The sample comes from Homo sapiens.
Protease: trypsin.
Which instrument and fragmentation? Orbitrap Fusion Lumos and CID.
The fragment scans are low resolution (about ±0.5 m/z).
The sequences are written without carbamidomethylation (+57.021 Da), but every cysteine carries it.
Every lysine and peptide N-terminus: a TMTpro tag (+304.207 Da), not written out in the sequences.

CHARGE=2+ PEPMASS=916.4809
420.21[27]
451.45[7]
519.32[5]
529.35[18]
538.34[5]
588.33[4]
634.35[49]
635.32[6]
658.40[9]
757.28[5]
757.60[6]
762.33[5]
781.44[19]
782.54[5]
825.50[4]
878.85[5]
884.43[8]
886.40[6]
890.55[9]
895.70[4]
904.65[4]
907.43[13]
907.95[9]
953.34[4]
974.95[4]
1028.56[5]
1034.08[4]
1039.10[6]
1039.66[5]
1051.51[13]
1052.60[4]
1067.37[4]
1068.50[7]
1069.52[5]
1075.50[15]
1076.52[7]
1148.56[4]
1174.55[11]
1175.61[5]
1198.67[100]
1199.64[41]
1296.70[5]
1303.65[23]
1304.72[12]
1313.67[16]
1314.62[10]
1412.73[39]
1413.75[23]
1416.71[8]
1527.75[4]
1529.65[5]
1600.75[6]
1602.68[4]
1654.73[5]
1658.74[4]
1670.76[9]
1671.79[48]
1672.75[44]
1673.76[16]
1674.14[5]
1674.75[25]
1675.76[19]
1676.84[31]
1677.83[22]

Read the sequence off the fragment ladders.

From precursor m/z 916.4809 and charge 2+, the neutral mass comes to 1830.947 Da.

y ions, from the C-terminus, starting at water plus a proton (19.018):
y? 529.35: +510.33 = a gap, not read here
y? 658.40: +129.05 = E
y? 757.60: +99.20 = V
y? 1051.51: +293.91 = a gap that fits F + F, or F + M(+15.99), or M + Y, or M(+15.99) + M(+15.99) (order open)
y? 1198.67: +147.16 = F
y? 1313.67: +115.00 = D
y? 1412.73: +99.06 = V
Last y ion to whole peptide (MH+): 419.22 = D with the terminal +304.21

b series from the N-terminal end, starting value H+ (1.007):
b1 420.21: +419.20 = D with the terminal +304.21
b2 519.32: +99.11 = V
b3 634.35: +115.03 = D
b4 781.44: +147.09 = F
b6 1075.50: +294.06 = a gap that fits F + F, or F + M(+15.99), or M + Y, or M(+15.99) + M(+15.99) (order open)
b7 1174.55: +99.05 = V
b8 1303.65: +129.10 = E
b9 1416.71: +113.06 = L/I
b10 1529.65: +112.94 = L/I
Delta (MH+ - H2O - last b): 284.29 = a gap that fits F + H, or H + M(+15.99), or Q + R (order open)

What the steps support is DVDF{294.06}VELL{284.29}; they leave the rest open. Each L may be isoleucine.

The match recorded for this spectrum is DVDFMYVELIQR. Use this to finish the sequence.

294.06 Da is MY, whose residues add up to 294.104.
284.29 Da is QR, whose residues add up to 284.160.
The whole peptide comes to 1830.951 Da, against 1830.947 measured.

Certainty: 0.99
Annotated peaks: 529.35 y4, 658.40 y5, 757.60 y6, 1051.51 y8, 1198.67 y9, 1313.67 y10, 1412.73 y11, 420.21 b1, 519.32 b2, 634.35 b3, 781.44 b4, 1075.50 b6, 1174.55 b7, 1303.65 b8, 1416.71 b9, 1529.65 b10, 1296.70 y10-NH3, 884.43 a5, 907.43 prec-H2O²⁺, 635.32 b3 13C, 782.54 b4 13C, 1052.60 y8 13C, 1076.52 b6 13C, 1175.61 b7 13C, 1199.64 y9 13C, 1304.72 b8 13C, 1314.62 y10 13C, 1413.75 y11 13C